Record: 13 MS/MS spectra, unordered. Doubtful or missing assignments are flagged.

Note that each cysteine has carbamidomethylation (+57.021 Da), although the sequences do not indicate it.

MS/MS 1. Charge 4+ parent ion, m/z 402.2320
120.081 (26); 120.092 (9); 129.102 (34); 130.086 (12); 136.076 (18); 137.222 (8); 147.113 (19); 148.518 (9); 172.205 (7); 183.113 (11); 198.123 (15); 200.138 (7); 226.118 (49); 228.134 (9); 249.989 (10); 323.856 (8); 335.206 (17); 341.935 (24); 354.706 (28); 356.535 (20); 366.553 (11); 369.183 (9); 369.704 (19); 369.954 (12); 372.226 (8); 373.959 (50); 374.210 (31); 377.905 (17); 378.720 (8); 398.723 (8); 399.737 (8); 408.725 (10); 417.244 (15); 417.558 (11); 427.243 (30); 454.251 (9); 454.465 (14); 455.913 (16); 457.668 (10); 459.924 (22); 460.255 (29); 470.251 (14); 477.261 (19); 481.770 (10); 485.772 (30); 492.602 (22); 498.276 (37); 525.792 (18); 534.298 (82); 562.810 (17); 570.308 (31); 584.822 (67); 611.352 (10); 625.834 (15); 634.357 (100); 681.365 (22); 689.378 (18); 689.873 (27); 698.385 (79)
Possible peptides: {"LPQVTPHTRCRLK": "very strong, 98%"}
Fragment assignments: 634.357 = y10++, 534.298 = y8++, 698.385 = y11++, 584.822 = y9++, 373.959 = y12++++, 226.118 = internal PQ, 498.276 = y12+++, 129.102 = y1-H2O, 374.210 = y12++++ M+1, 485.772 = y7++, 689.873 = y11-NH3++, 356.535 = y8+++, 147.113 = y1, 477.261 = y7-NH3++, 689.378 = y11-H2O++, 198.123 = internal PQ-CO, 417.244 = y6++, 130.086 = y1-NH3, 408.725 = y6-NH3++, 228.134 = internal QV, 200.138 = y3-NH3++

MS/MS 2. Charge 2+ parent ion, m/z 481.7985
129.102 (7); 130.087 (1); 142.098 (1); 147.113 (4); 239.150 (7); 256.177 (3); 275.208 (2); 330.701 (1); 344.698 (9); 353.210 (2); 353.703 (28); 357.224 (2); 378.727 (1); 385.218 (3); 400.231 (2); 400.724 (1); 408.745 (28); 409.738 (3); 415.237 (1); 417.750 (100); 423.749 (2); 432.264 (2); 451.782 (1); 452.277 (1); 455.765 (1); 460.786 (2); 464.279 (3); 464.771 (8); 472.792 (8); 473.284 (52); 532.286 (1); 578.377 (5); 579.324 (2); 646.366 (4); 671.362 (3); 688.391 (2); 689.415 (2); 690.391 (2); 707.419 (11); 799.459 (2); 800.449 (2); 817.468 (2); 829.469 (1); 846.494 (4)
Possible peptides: {"VREFRKK": "strong, 95%"}
Fragment assignments: 473.284 = precursor-NH3++, 408.745 = b6++, 707.419 = y5, 344.698 = b5++, 472.792 = precursor-H2O++, 129.102 = y1-H2O, 239.150 = b2-NH3, 578.377 = y4, 846.494 = y6-NH3, 147.113 = y1, 385.218 = b3, 671.362 = b5-NH3, 256.177 = b2, 799.459 = b6-NH3, 275.208 = y2, 423.749 = y6-NH3++, 432.264 = y6++, 688.391 = b5, 689.415 = y5-H2O, 690.391 = y5-NH3, 357.224 = a3, 400.231 = b6-NH3++, 130.087 = y1-NH3, 532.286 = b4

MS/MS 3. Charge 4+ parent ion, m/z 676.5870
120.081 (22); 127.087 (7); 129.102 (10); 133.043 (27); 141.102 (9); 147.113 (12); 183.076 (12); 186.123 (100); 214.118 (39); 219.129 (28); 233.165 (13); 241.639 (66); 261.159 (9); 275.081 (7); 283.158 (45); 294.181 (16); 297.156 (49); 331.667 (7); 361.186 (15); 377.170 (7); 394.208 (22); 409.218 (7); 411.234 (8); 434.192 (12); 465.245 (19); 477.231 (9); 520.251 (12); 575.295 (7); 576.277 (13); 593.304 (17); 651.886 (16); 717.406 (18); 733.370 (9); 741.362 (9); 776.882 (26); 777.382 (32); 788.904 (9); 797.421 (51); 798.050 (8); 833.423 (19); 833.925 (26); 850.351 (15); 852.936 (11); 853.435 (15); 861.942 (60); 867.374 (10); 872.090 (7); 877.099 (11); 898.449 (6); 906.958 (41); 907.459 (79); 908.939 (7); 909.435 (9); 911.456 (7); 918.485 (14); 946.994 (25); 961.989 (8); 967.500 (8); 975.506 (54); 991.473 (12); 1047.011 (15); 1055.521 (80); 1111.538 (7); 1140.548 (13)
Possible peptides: unidentified

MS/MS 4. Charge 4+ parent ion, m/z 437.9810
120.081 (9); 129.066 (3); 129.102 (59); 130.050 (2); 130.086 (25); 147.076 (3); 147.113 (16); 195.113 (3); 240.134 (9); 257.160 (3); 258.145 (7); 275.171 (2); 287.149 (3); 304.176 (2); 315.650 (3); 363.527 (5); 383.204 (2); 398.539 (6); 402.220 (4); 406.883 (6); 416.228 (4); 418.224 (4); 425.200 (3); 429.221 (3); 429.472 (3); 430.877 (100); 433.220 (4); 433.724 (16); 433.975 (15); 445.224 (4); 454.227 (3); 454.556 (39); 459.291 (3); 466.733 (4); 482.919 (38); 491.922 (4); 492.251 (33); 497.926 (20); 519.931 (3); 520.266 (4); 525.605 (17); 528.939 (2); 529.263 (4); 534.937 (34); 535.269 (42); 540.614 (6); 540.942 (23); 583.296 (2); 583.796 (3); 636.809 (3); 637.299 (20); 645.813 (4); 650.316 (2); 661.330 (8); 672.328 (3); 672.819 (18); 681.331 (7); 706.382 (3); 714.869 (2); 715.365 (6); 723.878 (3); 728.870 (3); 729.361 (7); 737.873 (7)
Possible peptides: {"FRELDRDRSDALQK": "strong, 95%"}
Fragment assignments: 430.877 = b10+++, 129.102 = y1-H2O, 535.269 = b13+++ M+1, 454.556 = b11+++, 534.937 = b13+++, 492.251 = b12+++, 130.086 = y1-NH3, 637.299 = b10-NH3++, 672.819 = b11-NH3++, 147.113 = y1, 433.724 = precursor-NH3++++, 433.975 = precursor-NH3++++ M+1, 120.081 = immonium F, 661.330 = b5, 681.331 = b11++, 729.361 = b12-NH3++, 258.145 = y2-NH3, 737.873 = b12++, 363.527 = b8+++, 645.813 = b10++, 466.733 = b7++, 433.220 = b3, 459.291 = y4, 287.149 = b2-NH3, 636.809 = b10-H2O++, 672.328 = b11-H2O++, 257.160 = y2-H2O, 728.870 = b12-H2O++, 275.171 = y2, 304.176 = b2

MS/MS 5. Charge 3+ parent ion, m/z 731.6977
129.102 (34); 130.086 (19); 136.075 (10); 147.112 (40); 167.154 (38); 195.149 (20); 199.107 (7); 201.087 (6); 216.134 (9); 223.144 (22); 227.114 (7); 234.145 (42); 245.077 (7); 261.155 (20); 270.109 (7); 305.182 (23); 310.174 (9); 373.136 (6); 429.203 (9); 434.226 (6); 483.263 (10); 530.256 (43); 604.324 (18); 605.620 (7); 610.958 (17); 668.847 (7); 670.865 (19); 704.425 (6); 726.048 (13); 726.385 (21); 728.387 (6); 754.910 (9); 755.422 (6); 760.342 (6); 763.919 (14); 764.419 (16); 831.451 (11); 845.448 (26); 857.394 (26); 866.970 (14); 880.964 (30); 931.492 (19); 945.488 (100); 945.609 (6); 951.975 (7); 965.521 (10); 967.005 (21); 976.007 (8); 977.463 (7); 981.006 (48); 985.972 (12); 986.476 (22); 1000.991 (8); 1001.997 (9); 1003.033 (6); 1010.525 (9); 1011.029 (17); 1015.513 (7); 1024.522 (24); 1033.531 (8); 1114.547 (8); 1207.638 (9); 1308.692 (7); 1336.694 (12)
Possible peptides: unassigned

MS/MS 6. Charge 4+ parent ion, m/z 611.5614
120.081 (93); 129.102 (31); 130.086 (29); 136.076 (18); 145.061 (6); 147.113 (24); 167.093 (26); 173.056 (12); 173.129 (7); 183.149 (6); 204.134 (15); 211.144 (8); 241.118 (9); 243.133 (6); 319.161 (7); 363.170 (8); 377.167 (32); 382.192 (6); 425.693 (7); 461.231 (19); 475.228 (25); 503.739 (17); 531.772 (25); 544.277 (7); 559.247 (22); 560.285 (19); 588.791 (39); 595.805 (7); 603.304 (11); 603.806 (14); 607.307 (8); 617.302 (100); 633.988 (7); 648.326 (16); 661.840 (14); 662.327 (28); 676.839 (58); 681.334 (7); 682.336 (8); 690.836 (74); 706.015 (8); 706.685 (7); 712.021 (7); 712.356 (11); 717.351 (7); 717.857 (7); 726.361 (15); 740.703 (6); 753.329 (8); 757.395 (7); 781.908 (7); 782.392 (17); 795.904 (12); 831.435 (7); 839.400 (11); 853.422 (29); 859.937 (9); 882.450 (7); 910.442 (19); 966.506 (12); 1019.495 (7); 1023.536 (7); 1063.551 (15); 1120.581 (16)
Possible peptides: not identified

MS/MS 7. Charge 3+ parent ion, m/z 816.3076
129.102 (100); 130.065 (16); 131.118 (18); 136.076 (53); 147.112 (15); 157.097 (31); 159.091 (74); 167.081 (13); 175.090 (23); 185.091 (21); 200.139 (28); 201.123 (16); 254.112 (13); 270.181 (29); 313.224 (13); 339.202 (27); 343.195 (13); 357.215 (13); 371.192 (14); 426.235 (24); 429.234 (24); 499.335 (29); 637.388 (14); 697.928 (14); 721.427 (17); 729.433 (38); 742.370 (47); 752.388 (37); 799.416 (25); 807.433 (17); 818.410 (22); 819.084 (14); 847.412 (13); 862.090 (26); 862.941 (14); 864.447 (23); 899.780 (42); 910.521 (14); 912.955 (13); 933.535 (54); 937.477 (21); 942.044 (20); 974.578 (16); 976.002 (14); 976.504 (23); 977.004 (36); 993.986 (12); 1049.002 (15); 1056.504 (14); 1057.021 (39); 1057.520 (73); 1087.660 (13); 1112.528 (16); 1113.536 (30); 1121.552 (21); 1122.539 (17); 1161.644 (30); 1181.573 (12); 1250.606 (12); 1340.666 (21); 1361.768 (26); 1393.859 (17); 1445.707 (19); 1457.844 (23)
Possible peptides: no reliable match

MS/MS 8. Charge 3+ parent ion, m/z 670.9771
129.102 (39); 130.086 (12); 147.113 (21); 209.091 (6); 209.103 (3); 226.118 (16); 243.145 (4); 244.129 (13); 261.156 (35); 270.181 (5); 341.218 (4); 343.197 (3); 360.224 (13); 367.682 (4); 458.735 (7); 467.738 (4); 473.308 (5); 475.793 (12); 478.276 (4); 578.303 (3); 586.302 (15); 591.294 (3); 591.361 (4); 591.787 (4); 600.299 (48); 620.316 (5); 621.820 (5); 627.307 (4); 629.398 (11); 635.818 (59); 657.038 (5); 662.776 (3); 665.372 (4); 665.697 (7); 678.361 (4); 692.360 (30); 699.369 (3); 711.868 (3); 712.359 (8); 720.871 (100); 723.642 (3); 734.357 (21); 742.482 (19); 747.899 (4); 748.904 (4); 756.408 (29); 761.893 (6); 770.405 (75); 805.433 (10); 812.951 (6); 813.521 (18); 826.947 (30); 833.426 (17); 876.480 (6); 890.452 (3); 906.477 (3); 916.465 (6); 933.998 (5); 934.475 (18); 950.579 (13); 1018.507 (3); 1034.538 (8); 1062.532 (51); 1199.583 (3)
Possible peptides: none found

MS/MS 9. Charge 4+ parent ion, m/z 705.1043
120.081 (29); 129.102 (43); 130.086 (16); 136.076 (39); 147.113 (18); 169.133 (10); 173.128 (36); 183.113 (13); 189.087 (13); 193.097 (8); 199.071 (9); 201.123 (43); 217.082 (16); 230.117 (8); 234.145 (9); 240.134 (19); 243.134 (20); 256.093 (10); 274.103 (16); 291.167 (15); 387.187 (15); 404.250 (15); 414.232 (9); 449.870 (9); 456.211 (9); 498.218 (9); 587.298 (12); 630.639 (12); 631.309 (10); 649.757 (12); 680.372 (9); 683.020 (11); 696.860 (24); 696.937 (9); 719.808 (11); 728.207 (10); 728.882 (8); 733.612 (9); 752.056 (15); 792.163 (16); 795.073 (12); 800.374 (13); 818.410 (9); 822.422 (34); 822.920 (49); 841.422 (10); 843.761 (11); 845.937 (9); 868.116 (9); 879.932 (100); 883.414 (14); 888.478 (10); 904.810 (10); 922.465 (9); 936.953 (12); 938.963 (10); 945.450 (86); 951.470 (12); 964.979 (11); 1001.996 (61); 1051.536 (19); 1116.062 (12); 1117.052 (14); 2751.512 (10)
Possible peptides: unassigned

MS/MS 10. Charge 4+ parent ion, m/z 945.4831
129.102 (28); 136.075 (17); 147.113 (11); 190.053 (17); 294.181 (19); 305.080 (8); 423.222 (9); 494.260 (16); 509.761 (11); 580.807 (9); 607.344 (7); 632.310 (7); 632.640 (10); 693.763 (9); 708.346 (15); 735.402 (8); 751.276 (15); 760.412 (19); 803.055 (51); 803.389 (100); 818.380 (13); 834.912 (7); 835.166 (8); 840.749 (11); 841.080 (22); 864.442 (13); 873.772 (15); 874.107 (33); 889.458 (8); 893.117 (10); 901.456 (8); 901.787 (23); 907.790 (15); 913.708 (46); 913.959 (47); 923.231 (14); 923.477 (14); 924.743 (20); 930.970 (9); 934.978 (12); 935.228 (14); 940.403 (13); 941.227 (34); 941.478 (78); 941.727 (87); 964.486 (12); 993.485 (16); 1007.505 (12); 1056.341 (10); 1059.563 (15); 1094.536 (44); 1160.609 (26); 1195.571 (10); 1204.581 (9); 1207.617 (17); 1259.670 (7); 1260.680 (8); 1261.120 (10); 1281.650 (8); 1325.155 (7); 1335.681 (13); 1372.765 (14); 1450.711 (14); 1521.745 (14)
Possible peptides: {"RHRNMSVHLSPCFRDVELGDIVTIGECRPLSK": "strong, 90%"}
Fragment assignments: 803.389 = b13-NH3++, 941.727 = precursor-NH3++++ M+2, 941.478 = precursor-NH3++++ M+1, 803.055 = b20+++, 941.227 = precursor-NH3++++, 874.107 = b22+++ M+1, 129.102 = y1-H2O, 1160.609 = y10, 841.080 = b21+++ M+1, 760.412 = y6, 873.772 = b22+++, 1059.563 = y9, 1372.765 = y12, 840.749 = b21+++, 147.113 = y1, 509.761 = b8++, 1195.571 = b20-NH3++, 580.807 = y10++, 735.402 = y13-H2O++, 889.458 = y7, 1260.680 = y11 M+1, 1259.670 = y11

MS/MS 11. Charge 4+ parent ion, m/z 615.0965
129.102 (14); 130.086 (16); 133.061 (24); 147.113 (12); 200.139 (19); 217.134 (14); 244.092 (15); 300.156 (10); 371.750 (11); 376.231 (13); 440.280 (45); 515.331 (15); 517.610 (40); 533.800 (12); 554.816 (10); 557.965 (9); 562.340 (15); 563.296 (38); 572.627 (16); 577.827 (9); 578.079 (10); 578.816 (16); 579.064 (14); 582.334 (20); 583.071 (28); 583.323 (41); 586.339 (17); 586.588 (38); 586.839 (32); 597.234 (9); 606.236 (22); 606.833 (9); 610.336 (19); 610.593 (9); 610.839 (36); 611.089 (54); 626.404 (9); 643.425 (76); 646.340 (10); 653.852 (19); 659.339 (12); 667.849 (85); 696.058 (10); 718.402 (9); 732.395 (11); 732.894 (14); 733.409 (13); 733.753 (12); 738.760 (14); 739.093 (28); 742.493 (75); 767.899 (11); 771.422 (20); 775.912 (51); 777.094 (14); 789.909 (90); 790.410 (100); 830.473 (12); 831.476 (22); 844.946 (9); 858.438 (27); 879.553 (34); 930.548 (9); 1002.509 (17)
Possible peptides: {"DQFHIRMRLHPFHVIRINK": "strong, 90%"}
Fragment assignments: 790.410 = b12++ M+1, 789.909 = b12++, 667.849 = b10++, 643.425 = y5, 742.493 = y6, 611.089 = precursor-NH3++++ M+1, 440.280 = y7++, 586.588 = y18++++ M+1, 610.839 = precursor-NH3++++, 879.553 = y7, 586.839 = y18++++ M+2, 739.093 = y17+++ M+1, 858.438 = b13++, 586.339 = y18++++, 130.086 = y1-NH3, 572.627 = b13+++, 562.340 = y9++, 244.092 = b2, 738.760 = y17+++, 129.102 = y1-H2O, 147.113 = y1, 659.339 = b10-NH3++, 371.750 = y6++, 626.404 = y5-NH3, 610.593 = precursor-H2O++++

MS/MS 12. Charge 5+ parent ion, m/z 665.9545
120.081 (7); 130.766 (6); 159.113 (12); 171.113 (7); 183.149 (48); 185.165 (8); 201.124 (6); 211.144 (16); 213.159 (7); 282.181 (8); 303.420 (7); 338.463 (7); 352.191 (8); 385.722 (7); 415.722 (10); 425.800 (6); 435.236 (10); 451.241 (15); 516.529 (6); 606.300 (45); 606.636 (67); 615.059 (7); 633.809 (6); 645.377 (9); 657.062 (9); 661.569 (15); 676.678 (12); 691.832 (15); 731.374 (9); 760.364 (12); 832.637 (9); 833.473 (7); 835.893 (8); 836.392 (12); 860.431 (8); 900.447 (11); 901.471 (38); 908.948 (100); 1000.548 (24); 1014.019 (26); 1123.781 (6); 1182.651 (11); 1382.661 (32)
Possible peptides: {"MACRVLVAVLSVPLPSLHPEFDRFVETDK": "strong, 90%"}
Fragment assignments: 908.948 = y15++, 606.636 = y15+++ M+1, 183.149 = internal PL-CO, 606.300 = y15+++, 901.471 = b8, 1382.661 = y11, 1014.019 = y17++, 1000.548 = b9, 211.144 = internal PL, 451.241 = b8++, 691.832 = y11++, 760.364 = y12++, 900.447 = y15-NH3++, 1182.651 = b11-H2O, 435.236 = internal PSLH, 415.722 = b7++, 731.374 = b6, 645.377 = internal PLPSLH, 185.165 = internal VL-CO, 860.431 = y14++, 120.081 = immonium F, 171.113 = internal VA, 213.159 = internal VL, 201.124 = internal LS

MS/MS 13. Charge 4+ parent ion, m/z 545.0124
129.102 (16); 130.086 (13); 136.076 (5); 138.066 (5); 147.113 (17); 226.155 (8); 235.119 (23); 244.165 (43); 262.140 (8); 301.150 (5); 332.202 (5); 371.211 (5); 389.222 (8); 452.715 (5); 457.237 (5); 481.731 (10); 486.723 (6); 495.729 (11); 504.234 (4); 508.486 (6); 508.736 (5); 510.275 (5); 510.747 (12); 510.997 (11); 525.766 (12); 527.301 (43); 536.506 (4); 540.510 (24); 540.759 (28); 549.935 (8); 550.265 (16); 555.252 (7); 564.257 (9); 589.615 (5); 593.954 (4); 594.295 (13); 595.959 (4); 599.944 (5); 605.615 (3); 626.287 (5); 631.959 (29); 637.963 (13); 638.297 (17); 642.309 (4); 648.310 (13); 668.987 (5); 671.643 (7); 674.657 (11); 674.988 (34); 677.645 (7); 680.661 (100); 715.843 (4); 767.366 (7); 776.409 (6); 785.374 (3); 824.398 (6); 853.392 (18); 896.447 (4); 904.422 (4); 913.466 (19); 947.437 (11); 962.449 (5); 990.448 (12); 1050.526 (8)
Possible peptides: {"HPGGRGNAGGEHHHRINMDK": "strong, 90%"}
Fragment assignments: 680.661 = y19+++, 540.759 = precursor-NH3++++, 540.510 = precursor-H2O++++, 235.119 = b2, 913.466 = y7, 147.113 = y1, 129.102 = y1-H2O, 648.310 = y18+++, 594.295 = y9++, 130.086 = y1-NH3, 990.448 = b11, 510.747 = y19++++, 525.766 = y8++, 510.997 = y19++++ M+1, 495.729 = b11++, 564.257 = b12++, 262.140 = y2, 1050.526 = y8, 555.252 = b12-H2O++, 677.645 = b19+++, 776.409 = y6, 486.723 = b11-H2O++, 962.449 = a11, 457.237 = y7++, 896.447 = y7-NH3, 715.843 = y12++

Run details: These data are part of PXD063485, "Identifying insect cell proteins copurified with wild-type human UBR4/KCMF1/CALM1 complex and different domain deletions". The sample analysed here came from Trichoplusia ni. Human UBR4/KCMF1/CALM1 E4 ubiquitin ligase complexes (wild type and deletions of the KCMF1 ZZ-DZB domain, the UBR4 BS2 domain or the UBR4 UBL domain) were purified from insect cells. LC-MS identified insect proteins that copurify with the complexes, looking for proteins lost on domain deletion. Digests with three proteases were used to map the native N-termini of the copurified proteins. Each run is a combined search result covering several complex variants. Conditions of this sample: strain: High Five cells; material: purified recombinant human UBR4/KCMF1/CALM1 complex with copurified insect proteins; extract: HisTrap affinity and size-exclusion purification. The protease here was trypsin. Instrument and fragmentation method: Orbitrap Exploris 480, HCD.